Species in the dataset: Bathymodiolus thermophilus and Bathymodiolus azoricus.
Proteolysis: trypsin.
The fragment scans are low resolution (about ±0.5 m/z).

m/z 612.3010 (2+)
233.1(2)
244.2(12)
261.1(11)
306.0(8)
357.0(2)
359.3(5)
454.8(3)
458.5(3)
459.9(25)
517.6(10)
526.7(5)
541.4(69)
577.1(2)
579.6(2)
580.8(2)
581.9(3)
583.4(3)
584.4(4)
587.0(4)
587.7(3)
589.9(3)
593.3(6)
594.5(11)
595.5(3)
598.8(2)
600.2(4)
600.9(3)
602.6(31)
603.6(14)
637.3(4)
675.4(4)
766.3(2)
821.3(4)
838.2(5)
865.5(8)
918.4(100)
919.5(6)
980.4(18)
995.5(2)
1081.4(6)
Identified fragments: 244.2: y2 +PK, 359.3: y3 +D, 821.3: y7, 918.4: y8 +P, 459.9: y8 2+, 1081.4: y9 +Y, 541.4: y9 2+, 306.0: b3 +AAY, 637.3: b6 +PYA, 766.3: b7 +E, 865.5: b8 +V, 980.4: b9 +D, 919.5: y8 isotope
Top candidate: AAYPYAEVDPK (0.99)
Modifications: none
Molecular formula: C57H82N12O18
Backbone bonds with an ion: 7 of 10